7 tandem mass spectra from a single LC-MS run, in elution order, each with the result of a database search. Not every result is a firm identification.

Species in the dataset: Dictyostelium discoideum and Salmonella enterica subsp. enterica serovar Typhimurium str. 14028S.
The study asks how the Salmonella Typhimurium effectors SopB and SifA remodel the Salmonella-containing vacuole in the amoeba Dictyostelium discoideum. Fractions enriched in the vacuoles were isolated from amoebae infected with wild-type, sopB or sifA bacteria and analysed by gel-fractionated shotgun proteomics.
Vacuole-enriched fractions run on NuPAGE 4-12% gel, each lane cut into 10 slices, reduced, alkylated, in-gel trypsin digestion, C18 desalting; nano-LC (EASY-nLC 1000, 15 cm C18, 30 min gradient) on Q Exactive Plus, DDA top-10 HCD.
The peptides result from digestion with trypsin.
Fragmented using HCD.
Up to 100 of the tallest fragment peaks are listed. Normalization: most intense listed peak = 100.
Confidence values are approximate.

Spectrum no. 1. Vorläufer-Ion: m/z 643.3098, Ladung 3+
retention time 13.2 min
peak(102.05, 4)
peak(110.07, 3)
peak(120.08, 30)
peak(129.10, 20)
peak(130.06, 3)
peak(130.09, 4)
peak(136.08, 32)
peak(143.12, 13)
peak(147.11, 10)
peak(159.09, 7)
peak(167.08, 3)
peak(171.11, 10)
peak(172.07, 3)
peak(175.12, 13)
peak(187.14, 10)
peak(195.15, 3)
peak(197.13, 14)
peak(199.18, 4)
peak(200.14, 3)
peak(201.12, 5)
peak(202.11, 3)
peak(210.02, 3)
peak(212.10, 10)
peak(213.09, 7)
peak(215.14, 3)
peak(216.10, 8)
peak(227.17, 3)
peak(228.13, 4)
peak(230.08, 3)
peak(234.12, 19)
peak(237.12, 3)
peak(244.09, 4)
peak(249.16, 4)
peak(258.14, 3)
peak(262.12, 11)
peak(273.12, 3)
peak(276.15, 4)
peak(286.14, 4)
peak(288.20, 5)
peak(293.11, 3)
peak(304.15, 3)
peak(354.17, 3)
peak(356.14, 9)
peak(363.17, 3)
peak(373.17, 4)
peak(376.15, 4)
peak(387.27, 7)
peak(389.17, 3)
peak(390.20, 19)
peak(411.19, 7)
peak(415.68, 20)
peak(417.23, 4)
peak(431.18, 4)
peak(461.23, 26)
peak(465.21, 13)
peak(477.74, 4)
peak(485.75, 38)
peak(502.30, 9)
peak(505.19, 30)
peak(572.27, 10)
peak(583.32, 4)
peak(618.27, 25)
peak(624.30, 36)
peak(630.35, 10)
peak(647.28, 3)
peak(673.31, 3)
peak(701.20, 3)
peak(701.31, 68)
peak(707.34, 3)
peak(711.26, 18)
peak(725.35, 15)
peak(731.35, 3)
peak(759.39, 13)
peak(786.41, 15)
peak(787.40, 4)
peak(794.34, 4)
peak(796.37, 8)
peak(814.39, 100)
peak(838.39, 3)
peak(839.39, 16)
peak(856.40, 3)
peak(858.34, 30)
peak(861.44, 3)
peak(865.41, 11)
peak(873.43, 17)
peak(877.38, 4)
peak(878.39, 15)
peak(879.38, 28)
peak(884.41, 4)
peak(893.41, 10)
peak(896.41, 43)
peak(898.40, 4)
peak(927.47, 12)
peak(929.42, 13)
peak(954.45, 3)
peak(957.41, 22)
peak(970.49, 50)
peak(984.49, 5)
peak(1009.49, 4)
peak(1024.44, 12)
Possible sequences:
#1 YM[Oxidation]REDFVPNEQDVLR via the M+1 peak: 0.90
Elemental formula: C83H127N23O28S | Calculated monoisotopic mass: 1925.8942 Da | Organism: Dictyostelium discoideum
Fragment annotation: 102.05 -> Imm-E, 120.08 -> Imm-F, 136.08 -> Imm-Y, 175.12 -> y(1), 288.20 -> y(2), 356.14 -> b(5)^2+, 387.27 -> y(3), 485.75 -> y(8)^2+, 502.30 -> y(4), 630.35 -> y(5), 711.26 -> b(5), 759.39 -> y(6), 794.34 -> b(6)-CH4SO, 856.40 -> y(7)-NH3, 858.34 -> b(6), 873.43 -> y(7), 893.41 -> b(7)-CH4SO, 929.42 -> a(7), 957.41 -> b(7), 970.49 -> y(8)

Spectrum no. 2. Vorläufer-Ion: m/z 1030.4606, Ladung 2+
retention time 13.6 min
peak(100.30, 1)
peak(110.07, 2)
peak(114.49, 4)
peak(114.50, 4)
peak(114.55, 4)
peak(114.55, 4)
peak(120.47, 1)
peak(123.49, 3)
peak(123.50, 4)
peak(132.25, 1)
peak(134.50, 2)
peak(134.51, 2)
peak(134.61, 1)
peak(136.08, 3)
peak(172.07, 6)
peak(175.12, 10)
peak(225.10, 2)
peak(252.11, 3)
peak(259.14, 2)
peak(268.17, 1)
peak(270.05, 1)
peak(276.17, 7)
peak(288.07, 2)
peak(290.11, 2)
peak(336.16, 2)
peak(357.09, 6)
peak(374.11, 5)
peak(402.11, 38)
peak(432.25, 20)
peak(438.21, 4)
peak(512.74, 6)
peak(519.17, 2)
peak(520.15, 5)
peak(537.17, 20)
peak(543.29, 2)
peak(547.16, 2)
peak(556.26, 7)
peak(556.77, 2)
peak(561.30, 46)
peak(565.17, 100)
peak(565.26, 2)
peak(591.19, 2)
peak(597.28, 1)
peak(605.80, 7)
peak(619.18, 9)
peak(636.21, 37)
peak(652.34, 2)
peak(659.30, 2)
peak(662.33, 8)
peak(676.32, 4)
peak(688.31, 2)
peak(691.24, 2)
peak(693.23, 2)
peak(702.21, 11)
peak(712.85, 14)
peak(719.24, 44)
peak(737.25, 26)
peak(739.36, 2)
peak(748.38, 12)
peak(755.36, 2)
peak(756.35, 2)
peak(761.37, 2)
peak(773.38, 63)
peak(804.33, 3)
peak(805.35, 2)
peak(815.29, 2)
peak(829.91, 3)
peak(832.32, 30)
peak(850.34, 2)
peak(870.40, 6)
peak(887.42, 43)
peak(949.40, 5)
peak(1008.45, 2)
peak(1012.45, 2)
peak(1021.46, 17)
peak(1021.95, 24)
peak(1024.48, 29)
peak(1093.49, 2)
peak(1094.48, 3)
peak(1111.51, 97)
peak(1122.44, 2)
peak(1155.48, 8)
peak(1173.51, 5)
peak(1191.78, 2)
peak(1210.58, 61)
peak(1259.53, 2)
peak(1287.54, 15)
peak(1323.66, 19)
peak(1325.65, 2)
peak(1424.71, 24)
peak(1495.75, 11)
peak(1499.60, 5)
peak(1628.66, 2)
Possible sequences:
#1 C[Pyro-carbamidomethyl]SGNYATIVSHNPDEGVTR: 0.70
#2 anything else: 0.30
Fragment annotation: 110.07 -> Imm-H, 136.08 -> Imm-Y, 172.07 -> internal-GN, 175.12 -> y(1), 225.10 -> internal-SH, 252.11 -> internal-HN, 259.14 -> y(2)-NH3, 270.05 -> b(3)-H2O, 276.17 -> y(2), 288.07 -> b(3), 336.16 -> internal-YAT, 374.11 -> a(4), 402.11 -> b(4), 432.25 -> y(4), 512.74 -> y(9)^2+, 537.17 -> a(5), 543.29 -> y(5)-H2O, 547.16 -> b(5)-H2O, 556.26 -> y(10)^2+, 561.30 -> y(5), 565.17 -> b(5), 597.28 -> y(11)-NH3^2+, 605.80 -> y(11)^2+, 619.18 -> b(6)-NH3, 636.21 -> b(6), 659.30 -> y(6)-NH3, 662.33 -> y(12)^2+, 676.32 -> y(6), 712.85 -> y(13)^2+, 719.24 -> b(7)-H2O, 737.25 -> b(7), 739.36 -> y(14)-H2O^2+, 748.38 -> y(14)^2+, 755.36 -> y(7)-H2O, 756.35 -> y(7)-NH3, 773.38 -> y(7), 829.91 -> y(15)^2+, 832.32 -> b(8)-H2O, 850.34 -> b(8), 870.40 -> y(8)-NH3, 887.42 -> y(8), 949.40 -> b(9), 1021.46 -> prec-H2O^2+, 1021.95 -> prec-NH3^2+, 1024.48 -> y(9), 1093.49 -> y(10)-H2O, 1094.48 -> y(10)-NH3, 1111.51 -> y(10), 1155.48 -> b(11)-H2O, 1173.51 -> b(11), 1210.58 -> y(11), 1287.54 -> b(12), 1323.66 -> y(12), 1424.71 -> y(13), 1495.75 -> y(14), 1499.60 -> b(14), 1628.66 -> b(15)

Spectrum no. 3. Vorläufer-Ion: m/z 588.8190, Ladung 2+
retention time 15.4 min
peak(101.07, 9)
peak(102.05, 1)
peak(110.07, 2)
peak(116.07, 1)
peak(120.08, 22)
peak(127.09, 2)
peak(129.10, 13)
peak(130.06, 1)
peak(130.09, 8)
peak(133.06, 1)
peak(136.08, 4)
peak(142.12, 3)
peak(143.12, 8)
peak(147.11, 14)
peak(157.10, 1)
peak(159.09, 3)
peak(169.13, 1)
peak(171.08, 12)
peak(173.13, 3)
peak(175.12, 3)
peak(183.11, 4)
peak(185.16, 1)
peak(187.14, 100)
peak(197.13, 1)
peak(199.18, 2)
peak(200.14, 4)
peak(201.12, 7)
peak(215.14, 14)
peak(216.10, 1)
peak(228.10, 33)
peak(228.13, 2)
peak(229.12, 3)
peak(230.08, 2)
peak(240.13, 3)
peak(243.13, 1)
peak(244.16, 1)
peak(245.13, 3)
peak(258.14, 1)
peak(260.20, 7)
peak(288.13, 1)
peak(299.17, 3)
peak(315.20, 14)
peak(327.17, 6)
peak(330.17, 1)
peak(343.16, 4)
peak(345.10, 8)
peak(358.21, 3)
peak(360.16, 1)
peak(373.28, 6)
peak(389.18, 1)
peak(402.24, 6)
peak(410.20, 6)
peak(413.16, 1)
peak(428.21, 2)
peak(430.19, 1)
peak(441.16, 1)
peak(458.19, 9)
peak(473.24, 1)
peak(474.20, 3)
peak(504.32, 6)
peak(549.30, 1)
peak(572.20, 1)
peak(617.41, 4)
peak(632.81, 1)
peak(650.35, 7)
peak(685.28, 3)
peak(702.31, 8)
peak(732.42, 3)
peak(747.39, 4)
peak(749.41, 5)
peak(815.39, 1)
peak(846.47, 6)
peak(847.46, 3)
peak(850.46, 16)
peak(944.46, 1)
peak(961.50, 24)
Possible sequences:
#1 [Formyl]-AAGVTVTFSPAK: 0.90
Elemental formula: C53H85N13O17 | Calculated monoisotopic mass: 1175.6186 Da | Organism: Dictyostelium discoideum
Fragment annotation: 120.08 -> Imm-F, 129.10 -> y(1)-H2O, 130.09 -> y(1)-NH3, 147.11 -> y(1), 171.08 -> b(2), 200.14 -> y(2)-H2O, 201.12 -> y(2)-NH3, 228.10 -> b(3), 228.13 -> internal-AGV, 240.13 -> internal-GVT-H2O, 258.14 -> internal-GVT, 299.17 -> a(4), 315.20 -> y(3), 327.17 -> b(4), 402.24 -> y(4), 410.20 -> b(5)-H2O, 428.21 -> b(5), 549.30 -> y(5), 650.35 -> y(6), 749.41 -> y(7), 850.46 -> y(8)

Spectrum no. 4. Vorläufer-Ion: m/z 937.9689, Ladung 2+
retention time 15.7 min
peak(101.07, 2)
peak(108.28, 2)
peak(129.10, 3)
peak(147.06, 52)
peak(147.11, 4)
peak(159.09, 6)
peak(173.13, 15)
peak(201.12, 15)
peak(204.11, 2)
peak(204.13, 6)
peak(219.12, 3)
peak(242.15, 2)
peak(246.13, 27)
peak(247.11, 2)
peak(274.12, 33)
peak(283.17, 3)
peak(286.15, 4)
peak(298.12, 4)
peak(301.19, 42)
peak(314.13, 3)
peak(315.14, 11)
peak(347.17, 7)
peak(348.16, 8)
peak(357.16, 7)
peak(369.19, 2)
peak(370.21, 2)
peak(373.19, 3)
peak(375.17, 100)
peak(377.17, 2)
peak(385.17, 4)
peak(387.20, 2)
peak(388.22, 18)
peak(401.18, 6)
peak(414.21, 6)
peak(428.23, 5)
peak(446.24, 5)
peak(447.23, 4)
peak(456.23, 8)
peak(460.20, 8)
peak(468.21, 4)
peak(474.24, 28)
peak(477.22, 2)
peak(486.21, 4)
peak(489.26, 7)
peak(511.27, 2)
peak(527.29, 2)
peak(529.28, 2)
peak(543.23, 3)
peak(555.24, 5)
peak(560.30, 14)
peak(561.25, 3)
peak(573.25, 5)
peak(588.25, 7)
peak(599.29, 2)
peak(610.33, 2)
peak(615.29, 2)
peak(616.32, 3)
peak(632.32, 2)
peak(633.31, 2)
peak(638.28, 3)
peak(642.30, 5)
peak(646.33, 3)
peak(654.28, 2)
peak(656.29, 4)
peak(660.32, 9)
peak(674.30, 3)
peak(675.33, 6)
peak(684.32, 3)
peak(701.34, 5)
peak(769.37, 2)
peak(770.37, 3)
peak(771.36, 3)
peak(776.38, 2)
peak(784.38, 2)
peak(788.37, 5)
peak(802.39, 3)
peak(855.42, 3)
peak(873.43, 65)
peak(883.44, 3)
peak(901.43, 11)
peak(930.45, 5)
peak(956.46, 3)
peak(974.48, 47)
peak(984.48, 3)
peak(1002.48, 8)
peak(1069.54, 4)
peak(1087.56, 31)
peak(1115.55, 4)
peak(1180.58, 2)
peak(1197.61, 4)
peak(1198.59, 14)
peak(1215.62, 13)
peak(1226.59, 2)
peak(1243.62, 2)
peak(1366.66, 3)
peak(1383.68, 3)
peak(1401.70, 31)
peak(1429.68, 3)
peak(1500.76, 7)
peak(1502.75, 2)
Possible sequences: no confident match

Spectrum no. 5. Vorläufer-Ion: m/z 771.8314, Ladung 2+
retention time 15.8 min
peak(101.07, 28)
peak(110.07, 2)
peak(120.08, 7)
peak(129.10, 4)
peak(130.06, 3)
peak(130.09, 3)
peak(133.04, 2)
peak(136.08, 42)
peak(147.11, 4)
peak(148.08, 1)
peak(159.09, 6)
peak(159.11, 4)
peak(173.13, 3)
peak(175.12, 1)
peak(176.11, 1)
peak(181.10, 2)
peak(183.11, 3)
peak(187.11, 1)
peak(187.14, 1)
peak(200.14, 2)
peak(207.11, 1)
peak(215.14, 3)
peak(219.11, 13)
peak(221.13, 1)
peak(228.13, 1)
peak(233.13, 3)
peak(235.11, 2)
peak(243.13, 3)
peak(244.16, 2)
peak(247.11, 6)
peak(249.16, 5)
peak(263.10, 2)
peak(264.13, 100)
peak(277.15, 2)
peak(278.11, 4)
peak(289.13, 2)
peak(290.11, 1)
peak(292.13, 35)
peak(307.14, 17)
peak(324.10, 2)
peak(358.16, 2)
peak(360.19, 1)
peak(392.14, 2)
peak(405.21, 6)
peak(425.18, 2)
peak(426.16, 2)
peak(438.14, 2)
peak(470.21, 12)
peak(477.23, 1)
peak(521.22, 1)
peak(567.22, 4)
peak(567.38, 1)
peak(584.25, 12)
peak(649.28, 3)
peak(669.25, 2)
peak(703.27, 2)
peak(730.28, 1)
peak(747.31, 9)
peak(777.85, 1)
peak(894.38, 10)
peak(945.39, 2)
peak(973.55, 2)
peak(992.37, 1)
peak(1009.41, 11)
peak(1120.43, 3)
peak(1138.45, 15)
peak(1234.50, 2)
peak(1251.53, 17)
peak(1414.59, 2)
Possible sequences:
#1 [Carbamidomethyl]-AYLEDFYNYC[Carbamidomethyl]K: 0.85
#2 anything else: 0.15
Elemental formula: C71H95N15O22S | Calculated monoisotopic mass: 1541.6497 Da | Organism: Dictyostelium discoideum
Fragment annotation: 101.07 -> a(1), 120.08 -> Imm-F, 129.10 -> y(1)-H2O, 130.09 -> y(1)-NH3, 133.04 -> Imm-C(cam), 136.08 -> Imm-Y, 147.11 -> y(1), 215.14 -> internal-LE-CO, 235.11 -> internal-DF-CO, 243.13 -> internal-LE, 249.16 -> internal-YL-CO, 263.10 -> internal-DF, 264.13 -> a(2), 277.15 -> internal-YL, 278.11 -> internal-YN, 289.13 -> y(2)-H2O, 290.11 -> y(2)-NH3, 292.13 -> b(2), 307.14 -> y(2), 324.10 -> internal-YC[Carbamidomethyl], 358.16 -> internal-LED, 392.14 -> internal-EDF, 405.21 -> b(3), 425.18 -> internal-FYN, 426.16 -> internal-DFY, 438.14 -> internal-NYC[Carbamidomethyl], 470.21 -> y(3), 521.22 -> internal-YLED, 567.22 -> y(4)-NH3, 584.25 -> y(4), 649.28 -> b(5), 730.28 -> y(5)-NH3, 747.31 -> y(5), 894.38 -> y(6), 992.37 -> y(7)-NH3, 1009.41 -> y(7), 1120.43 -> y(8)-H2O, 1138.45 -> y(8), 1234.50 -> y(9)-NH3, 1251.53 -> y(9), 1414.59 -> y(10)

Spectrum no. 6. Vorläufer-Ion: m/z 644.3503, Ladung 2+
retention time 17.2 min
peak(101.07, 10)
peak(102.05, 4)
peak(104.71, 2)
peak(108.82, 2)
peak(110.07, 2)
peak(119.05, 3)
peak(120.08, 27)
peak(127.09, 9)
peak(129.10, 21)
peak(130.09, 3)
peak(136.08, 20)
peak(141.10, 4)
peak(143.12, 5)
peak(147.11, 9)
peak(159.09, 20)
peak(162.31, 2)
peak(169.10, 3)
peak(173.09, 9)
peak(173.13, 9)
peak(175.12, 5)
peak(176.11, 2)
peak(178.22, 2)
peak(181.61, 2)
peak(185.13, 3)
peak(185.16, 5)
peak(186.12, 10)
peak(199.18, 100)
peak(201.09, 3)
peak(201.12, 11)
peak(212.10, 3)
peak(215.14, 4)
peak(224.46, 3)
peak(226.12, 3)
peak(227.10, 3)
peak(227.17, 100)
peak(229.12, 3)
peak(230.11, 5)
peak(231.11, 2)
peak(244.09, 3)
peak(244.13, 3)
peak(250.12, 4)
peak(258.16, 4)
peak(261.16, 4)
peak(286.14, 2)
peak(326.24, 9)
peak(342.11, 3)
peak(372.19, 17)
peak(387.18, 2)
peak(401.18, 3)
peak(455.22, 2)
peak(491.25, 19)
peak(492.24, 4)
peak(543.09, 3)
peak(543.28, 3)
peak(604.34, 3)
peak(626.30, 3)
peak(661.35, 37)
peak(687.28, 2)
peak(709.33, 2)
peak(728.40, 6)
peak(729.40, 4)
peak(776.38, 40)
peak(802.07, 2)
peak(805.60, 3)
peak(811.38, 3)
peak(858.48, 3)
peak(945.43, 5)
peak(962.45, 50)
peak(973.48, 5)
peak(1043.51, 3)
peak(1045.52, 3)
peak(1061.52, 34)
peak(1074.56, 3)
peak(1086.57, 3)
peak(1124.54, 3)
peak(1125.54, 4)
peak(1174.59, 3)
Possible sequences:
#1 LLVWDGLTT[Formyl]NK: 0.50
#2 LLVWDGLT[Formyl]TNK: 0.35
Organism: Dictyostelium discoideum
Fragment annotation (top candidate): 129.10 -> y(1)-H2O, 130.09 -> y(1)-NH3, 147.11 -> y(1), 159.09 -> Imm-W, 199.18 -> a(2), 215.14 -> internal-LT, 227.17 -> b(2), 244.09 -> internal-T[Formyl]N, 244.13 -> y(2)-NH3, 261.16 -> y(2), 286.14 -> internal-DGL, 326.24 -> b(3), 372.19 -> y(3)-H2O, 401.18 -> internal-VWD, 491.25 -> y(4), 661.35 -> y(6), 776.38 -> y(7), 945.43 -> y(8)-NH3, 962.45 -> y(8), 1043.51 -> y(9)-H2O, 1061.52 -> y(9)

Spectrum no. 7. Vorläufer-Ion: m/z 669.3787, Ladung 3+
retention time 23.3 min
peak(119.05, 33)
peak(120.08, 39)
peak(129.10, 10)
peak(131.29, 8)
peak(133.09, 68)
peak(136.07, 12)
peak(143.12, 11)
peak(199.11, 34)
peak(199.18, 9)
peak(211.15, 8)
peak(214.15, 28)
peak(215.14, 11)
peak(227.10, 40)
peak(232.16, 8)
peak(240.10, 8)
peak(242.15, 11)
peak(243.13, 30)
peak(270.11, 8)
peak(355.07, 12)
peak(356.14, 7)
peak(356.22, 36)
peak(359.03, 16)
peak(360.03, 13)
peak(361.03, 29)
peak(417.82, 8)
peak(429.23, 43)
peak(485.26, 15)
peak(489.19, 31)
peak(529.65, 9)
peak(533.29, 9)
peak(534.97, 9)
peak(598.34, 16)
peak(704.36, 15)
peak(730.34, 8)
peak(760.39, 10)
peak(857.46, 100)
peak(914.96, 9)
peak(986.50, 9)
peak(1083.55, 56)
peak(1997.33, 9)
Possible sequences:
#1 IEIIELPIPEPTQGWIR via the M+2 peak: 0.90
Elemental formula: C94H150N22O26 | Calculated monoisotopic mass: 2003.1092 Da | Organism: Dictyostelium discoideum
Fragment annotation: 215.14 -> a(2), 243.13 -> b(2), 356.22 -> b(3), 429.23 -> y(7)^2+, 485.26 -> internal-EIIE, 598.34 -> b(5), 857.46 -> y(7), 986.50 -> y(8), 1083.55 -> y(9)